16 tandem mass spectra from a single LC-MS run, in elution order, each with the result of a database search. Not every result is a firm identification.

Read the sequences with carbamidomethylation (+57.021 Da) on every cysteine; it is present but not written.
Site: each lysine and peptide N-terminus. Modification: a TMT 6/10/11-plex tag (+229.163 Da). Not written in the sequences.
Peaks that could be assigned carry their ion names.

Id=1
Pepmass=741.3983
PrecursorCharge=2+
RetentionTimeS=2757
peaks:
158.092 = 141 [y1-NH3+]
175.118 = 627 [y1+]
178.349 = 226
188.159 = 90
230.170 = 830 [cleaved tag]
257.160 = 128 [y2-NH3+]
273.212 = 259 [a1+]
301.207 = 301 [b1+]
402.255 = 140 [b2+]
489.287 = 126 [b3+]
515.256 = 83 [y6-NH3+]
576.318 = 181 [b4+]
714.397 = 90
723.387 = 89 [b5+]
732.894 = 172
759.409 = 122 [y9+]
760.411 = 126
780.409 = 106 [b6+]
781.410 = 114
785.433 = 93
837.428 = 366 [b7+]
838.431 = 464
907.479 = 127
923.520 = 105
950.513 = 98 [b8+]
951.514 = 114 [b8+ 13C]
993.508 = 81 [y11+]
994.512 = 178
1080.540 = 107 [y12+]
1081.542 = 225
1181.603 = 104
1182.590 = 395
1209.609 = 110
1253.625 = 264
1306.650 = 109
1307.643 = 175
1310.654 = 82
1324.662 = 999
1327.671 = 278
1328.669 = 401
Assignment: ATSSFGGLGGGSVR, probability 99%
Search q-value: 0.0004
Specificity: one end was not made by the enzyme
Stretches of unproven order: G9-V13

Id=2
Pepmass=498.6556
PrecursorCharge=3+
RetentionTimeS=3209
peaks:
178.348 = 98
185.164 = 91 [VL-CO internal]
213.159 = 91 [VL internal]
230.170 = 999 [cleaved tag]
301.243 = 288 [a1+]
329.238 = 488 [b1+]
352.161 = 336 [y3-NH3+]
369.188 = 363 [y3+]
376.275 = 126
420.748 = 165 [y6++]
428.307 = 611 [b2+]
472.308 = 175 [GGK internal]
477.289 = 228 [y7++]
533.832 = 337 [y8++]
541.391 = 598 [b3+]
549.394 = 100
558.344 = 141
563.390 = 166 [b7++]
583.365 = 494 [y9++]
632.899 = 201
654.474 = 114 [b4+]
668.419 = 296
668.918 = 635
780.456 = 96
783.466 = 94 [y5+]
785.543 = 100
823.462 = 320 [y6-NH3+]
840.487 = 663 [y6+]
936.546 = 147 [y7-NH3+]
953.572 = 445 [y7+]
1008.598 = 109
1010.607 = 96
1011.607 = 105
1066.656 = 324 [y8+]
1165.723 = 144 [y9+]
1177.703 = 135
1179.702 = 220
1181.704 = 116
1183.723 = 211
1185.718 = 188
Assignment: VVLIGGKPD[Dehydrated]R, probability 85% / something else, probability 15%
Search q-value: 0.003
Stretches of unproven order: G6-K7, P8-R10

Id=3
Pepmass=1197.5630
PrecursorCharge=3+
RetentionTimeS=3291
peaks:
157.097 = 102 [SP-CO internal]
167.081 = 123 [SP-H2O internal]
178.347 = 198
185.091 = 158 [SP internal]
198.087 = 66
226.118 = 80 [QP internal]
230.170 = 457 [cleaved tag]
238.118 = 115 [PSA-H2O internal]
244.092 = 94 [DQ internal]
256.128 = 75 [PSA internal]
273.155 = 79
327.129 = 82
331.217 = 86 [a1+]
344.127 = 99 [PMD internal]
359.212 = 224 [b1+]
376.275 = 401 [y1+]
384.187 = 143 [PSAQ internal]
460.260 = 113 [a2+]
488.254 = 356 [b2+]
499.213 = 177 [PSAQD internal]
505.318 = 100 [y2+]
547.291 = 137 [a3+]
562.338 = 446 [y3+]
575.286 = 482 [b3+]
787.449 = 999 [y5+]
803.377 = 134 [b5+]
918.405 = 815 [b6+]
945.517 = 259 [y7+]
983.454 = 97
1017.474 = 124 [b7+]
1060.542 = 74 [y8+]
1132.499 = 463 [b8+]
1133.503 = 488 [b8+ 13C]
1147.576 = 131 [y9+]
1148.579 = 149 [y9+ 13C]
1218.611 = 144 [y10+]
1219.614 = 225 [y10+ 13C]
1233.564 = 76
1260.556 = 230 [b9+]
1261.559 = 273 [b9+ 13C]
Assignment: EESPMDVDQPSPSAQDTQSIASDGTPQGEK via the M+1 peak, probability 90%
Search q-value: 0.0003
Stretches of unproven order: P4-M5, P10-I20, G24-T25, P26-Q27

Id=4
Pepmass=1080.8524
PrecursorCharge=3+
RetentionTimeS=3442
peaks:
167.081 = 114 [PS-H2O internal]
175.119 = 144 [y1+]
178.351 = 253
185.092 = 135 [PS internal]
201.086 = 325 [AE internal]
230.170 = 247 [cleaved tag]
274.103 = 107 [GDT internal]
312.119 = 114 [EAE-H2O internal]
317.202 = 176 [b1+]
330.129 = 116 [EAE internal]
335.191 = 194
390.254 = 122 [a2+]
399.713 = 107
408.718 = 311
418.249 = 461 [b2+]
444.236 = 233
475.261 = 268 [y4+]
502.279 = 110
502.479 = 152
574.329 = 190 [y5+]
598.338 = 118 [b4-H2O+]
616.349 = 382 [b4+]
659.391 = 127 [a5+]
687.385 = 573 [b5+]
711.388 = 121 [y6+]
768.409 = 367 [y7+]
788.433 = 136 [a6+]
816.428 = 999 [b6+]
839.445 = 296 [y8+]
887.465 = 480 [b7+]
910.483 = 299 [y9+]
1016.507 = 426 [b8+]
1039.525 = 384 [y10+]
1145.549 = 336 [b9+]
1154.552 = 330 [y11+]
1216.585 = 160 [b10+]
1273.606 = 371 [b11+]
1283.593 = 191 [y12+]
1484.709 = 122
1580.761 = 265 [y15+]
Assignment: STPTAEAEEAGIGDTPSLEDEAAGHVTQAR via the M+1 peak, probability 99%
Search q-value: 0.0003
Stretches of unproven order: P3-T4, I12-T15, P16-L18, T27-A29

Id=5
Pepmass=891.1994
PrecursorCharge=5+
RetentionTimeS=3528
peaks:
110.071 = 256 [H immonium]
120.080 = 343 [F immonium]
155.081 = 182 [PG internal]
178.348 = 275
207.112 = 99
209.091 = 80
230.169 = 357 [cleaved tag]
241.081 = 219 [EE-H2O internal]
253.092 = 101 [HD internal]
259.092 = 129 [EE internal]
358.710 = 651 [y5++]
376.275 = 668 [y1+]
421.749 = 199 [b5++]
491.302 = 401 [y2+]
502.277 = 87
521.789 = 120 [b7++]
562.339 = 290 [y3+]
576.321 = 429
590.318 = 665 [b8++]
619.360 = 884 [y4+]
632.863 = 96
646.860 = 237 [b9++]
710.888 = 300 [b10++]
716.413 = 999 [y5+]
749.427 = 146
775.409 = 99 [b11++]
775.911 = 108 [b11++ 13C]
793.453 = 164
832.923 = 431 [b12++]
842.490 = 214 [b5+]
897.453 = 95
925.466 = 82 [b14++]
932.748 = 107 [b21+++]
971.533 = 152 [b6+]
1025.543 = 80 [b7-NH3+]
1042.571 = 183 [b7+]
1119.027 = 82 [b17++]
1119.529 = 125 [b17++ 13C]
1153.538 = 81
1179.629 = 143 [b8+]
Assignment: LLRDDEAHLQEDQGEEECFHDCSASFEEEPGADK via the M+1 peak, probability 90%
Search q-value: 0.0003
Stretches of unproven order: L1-D5, Q13-G14, C18-D21, C22-E29

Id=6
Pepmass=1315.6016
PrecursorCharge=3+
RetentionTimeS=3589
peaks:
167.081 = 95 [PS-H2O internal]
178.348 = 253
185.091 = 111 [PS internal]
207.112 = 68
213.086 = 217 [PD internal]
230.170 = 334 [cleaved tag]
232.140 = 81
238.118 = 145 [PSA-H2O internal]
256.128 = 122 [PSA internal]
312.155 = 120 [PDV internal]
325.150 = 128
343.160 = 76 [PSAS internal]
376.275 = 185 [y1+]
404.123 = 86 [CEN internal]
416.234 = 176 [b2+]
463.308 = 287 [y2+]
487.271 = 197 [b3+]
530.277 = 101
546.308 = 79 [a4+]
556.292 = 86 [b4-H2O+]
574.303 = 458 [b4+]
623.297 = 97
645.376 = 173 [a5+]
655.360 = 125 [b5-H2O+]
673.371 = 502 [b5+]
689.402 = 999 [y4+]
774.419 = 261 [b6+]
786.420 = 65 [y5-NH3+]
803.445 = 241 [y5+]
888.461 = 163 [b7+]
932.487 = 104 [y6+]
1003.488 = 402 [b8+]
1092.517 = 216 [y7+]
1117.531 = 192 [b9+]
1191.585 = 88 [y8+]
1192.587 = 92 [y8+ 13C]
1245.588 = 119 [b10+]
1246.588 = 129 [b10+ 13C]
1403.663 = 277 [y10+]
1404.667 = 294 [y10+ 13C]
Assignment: GEASVTNDNQSESSVSTPSASFEPDVCENPESK via the M+1 peak, probability 99%
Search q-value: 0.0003
Stretches of unproven order: G1-E2, S11-E23, P24-D25, P30-E31

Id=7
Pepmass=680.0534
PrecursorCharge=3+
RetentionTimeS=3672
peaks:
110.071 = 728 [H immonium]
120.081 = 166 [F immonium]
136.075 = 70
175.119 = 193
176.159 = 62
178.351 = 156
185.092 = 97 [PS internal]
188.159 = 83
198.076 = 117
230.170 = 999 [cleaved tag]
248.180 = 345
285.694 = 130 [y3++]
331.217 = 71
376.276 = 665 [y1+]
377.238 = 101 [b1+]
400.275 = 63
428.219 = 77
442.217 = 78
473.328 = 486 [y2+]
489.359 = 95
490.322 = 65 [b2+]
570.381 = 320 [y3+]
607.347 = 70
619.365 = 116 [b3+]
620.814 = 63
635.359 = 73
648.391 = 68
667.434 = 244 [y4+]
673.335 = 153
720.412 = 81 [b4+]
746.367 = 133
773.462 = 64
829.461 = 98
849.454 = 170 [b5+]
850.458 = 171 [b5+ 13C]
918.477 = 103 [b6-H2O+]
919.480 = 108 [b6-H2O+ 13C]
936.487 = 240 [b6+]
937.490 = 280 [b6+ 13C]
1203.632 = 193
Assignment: FLETESHPSIPPPK via the M+1 peak, probability 99%
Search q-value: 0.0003
Stretches of unproven order: H7-I10

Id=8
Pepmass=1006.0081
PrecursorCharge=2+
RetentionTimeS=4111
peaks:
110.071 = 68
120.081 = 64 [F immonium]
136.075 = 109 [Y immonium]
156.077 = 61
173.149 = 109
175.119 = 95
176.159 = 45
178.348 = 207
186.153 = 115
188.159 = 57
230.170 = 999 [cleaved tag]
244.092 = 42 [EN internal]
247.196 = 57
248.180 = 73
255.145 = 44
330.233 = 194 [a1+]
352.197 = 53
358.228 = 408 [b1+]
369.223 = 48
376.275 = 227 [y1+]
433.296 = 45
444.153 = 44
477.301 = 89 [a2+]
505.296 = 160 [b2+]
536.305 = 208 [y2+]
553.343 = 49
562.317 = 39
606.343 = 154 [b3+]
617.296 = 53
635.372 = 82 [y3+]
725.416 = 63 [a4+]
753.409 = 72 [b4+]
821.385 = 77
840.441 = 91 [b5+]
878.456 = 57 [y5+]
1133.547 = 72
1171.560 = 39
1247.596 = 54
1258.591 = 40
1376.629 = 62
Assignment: QFTFSYENEVCK via the M+1 peak, probability 99%
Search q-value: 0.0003
Stretches of unproven order: Y6-E7, N8-E9

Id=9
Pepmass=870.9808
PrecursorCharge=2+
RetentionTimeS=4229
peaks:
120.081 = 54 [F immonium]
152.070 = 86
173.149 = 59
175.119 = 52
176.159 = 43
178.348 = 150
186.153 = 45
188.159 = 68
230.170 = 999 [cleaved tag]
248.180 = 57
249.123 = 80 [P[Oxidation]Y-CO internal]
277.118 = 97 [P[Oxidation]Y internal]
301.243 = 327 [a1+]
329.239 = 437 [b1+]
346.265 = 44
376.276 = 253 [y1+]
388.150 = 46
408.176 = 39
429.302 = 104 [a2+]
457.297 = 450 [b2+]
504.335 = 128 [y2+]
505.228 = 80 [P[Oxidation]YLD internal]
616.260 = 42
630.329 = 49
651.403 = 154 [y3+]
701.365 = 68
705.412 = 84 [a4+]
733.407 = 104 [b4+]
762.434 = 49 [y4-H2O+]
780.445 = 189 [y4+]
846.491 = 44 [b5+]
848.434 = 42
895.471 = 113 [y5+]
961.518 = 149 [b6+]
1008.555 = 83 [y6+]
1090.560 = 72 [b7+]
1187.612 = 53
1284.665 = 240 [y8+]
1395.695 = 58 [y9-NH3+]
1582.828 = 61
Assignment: VQP[Oxidation]YLDEFQK, probability 55% / something else, probability 45%

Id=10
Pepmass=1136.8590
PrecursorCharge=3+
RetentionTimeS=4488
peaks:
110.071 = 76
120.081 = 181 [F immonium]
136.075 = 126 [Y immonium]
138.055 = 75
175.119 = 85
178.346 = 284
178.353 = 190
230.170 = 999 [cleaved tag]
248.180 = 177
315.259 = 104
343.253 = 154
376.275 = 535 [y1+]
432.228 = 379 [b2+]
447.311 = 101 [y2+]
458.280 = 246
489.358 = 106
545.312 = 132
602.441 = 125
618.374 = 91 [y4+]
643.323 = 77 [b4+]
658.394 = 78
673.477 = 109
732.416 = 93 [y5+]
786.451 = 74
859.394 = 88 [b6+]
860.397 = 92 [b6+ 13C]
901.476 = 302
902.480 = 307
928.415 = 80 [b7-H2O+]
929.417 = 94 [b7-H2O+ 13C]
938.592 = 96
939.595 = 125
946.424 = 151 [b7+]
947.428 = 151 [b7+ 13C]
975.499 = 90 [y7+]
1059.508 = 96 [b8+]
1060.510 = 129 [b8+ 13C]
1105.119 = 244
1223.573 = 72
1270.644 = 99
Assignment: SDPNSESLYFEDEDGFQELNENGNAK via the M+2 peak, probability 90%
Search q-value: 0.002
Stretches of unproven order: S1-D2, P3-N4, S5-E6, Y9-L19, N20-E21, G23-N24

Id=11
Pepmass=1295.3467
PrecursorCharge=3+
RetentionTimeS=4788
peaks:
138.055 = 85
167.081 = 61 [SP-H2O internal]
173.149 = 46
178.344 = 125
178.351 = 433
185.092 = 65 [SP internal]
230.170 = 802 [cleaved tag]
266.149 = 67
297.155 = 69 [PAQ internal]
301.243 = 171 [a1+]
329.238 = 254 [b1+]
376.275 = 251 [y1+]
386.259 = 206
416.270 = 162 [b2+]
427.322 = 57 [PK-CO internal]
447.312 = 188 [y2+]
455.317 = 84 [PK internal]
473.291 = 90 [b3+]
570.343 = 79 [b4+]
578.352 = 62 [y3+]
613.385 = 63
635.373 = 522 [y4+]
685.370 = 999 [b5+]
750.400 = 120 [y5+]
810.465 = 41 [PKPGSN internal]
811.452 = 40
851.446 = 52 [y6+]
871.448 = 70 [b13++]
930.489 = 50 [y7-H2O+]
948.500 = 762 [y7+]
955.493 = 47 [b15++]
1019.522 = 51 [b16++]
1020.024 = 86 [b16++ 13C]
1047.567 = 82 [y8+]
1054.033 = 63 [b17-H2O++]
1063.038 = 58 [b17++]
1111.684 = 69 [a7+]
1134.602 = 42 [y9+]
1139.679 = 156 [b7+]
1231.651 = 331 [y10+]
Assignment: VSGPDPKPGSNCSPAQSVLSEVPSVPTN[Deamidated]GMAK via the M+1 peak, probability 90%
Stretches of unproven order: P6-K7, P8-S13, P14-A15, V18-V22

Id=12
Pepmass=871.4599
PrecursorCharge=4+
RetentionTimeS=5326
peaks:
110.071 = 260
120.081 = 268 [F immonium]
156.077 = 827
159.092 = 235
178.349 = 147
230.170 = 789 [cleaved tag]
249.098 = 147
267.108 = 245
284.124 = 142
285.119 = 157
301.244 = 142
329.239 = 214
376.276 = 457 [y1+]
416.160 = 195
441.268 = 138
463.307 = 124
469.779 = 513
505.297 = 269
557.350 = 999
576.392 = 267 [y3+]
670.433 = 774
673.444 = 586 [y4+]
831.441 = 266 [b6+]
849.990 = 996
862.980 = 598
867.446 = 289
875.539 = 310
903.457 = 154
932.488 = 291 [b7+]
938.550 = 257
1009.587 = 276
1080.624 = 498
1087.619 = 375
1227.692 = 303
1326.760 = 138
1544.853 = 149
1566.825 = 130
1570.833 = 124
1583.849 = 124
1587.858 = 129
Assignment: TVGTQDTPYM[Oxidation]VNGQEIPADTLGQFPSIK via the M+1 peak, probability 30% / TVGTQDTPYM[Oxidation]VN[Deamidated]GQEIPADTLGQFPSIK, probability 10% / TVGTQDTP[Oxidation]YMVNGQEIPADTLGQFPSIK via the M+1 peak, probability 10% / TVGTQDTPYMVNGQEIP[Oxidation]ADTLGQFPSIK via the M+1 peak, probability 5% / something else, probability 45%

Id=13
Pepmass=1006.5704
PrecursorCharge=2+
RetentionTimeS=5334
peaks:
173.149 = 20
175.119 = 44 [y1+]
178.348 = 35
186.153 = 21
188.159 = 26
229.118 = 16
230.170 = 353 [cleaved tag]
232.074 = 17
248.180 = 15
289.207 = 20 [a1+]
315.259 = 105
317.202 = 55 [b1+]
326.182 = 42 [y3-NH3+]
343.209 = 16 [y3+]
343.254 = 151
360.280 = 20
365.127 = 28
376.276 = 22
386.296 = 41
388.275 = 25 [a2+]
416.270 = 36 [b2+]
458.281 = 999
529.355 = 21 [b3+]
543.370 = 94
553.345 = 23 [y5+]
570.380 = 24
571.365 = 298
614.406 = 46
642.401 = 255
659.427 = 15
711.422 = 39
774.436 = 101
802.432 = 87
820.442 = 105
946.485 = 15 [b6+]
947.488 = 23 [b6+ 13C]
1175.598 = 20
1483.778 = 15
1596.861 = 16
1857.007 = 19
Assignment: SVLCQEVEVAIPLPAR via the M+2 peak, probability 85% / something else, probability 15%
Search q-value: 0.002
Stretches of unproven order: C4-E6, V7-I11, P12-L13, P14-A15

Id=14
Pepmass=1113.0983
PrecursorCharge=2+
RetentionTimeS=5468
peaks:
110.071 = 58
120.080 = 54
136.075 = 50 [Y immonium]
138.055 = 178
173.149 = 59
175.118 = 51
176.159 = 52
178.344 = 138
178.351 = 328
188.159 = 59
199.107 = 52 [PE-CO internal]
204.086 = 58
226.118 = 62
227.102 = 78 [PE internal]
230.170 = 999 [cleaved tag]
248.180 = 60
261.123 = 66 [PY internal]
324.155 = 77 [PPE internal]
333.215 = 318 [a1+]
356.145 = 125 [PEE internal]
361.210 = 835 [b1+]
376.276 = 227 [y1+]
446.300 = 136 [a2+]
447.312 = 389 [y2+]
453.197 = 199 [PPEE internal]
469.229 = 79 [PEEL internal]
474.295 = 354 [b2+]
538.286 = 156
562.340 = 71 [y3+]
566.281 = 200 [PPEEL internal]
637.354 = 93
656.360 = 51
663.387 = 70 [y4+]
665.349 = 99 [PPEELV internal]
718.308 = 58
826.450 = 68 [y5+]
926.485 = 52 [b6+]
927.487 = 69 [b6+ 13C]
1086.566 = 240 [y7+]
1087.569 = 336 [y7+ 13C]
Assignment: MLPPEELVPYYTDAK via the M+1 peak, probability 99%
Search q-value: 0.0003
Stretches of unproven order: P3-E6, L7-V8, P9-Y10

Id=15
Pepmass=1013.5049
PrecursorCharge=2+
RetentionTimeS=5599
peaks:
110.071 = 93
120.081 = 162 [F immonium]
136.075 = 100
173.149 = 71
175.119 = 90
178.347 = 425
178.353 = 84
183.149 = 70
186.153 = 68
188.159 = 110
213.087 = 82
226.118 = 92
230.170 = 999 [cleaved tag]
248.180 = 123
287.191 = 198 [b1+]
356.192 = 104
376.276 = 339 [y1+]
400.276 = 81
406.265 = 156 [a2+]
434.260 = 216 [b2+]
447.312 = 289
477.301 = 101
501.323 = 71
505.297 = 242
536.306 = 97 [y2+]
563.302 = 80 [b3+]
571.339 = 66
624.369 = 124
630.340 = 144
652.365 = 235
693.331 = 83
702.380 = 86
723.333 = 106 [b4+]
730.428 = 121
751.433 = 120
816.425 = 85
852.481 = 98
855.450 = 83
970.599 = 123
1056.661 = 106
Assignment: GFECVFCNFVCK via the M+1 peak, probability 85% / something else, probability 15%
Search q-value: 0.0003
Stretches of unproven order: V5-V10

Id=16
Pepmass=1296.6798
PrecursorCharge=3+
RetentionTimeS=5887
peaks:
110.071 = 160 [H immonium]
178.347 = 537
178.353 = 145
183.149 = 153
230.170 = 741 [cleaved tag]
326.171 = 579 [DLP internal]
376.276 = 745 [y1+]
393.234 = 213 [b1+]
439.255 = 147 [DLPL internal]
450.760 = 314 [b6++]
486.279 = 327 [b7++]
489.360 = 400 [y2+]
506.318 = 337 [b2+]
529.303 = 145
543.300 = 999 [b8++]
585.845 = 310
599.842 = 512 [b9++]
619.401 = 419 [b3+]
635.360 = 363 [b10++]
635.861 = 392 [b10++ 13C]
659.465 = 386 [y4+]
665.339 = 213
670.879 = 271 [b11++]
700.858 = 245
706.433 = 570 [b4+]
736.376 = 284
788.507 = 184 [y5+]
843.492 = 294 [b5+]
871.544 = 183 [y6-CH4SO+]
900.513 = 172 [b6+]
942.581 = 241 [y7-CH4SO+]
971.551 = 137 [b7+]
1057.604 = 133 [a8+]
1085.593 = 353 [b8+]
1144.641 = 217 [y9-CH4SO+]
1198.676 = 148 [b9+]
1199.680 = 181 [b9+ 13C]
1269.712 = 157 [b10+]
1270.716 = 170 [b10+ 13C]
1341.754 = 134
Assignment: YLLSHGANIAAVNSDGDLPLDLAESDAM[Oxidation]EGLLK via the M+1 peak, probability 70% / YLLSHGANIAAVNSDGDLP[Oxidation]LDLAESDAMEGLLK via the M+1 peak, probability 15% / something else, probability 15%

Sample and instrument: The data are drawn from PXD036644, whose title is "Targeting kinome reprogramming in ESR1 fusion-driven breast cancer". Species listed for the study: Homo sapiens and Mus musculus. Experimental condition: material: patient-derived xenograft tumor; clinical group: ER-positive breast cancer; fraction: 04. For digestion, trypsin was used. The fragmentation method was HCD, and the measurements were made on LTQ Orbitrap.